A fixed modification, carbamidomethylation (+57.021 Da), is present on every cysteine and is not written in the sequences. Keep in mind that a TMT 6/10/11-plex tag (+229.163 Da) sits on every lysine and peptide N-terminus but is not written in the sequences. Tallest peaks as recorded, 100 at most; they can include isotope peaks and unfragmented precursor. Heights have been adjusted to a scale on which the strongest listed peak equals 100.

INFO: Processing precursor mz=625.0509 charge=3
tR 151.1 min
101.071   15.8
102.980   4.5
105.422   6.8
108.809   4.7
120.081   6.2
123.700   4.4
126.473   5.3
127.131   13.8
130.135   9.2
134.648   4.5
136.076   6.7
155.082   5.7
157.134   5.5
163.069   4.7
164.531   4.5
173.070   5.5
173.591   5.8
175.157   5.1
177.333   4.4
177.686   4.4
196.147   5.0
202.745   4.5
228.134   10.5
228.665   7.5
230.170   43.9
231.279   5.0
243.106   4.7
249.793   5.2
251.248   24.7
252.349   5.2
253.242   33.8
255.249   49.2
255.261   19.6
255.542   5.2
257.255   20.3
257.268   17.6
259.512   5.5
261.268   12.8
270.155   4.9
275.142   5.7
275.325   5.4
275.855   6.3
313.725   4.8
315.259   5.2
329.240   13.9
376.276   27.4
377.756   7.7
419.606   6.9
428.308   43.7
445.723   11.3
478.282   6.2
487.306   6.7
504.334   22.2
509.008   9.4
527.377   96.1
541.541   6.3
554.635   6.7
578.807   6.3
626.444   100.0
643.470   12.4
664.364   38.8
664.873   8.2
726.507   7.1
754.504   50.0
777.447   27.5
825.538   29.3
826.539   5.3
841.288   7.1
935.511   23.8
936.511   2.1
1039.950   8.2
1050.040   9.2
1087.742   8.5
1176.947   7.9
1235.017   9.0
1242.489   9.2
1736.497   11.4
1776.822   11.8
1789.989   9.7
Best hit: VVVVQAISALCQK (confidence 99%)
Theoretical neutral mass: 1872.1272 Da; Mass error: +1.9 ppm; Intensity explained: 43%; Cleavages seen: 10 of 12; Order not fixed by the main ion series: V4-Q5, S8-A9
Explained peaks: 101.071: imm. Q | 127.131: reporter ion | 130.135: reporter ion | 230.170: tag ion | 329.240: b1 | 376.276: y1 | 428.308: b2 | 487.306: y2-NH3 | 504.334: y2 | 527.377: b3 | 664.364: y3 | 726.507: a5 | 754.504: b5 | 777.447: y4 | 825.538: b6 | 826.539: b6 iso1 | 935.511: y6 | 936.511: y6 iso1

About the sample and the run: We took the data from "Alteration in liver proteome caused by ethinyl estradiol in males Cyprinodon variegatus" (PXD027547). The sample comes from Cyprinodon variegatus. Sample conditions: run type: fraction series; material: liver; sex: male; TMT mix: 5 ethinyl estradiol 100 ng/L pools and 5 solvent control (DMSO) pools; time: 7 days exposure. Digest: trypsin. Instrument for these spectra: LTQ Orbitrap Elite.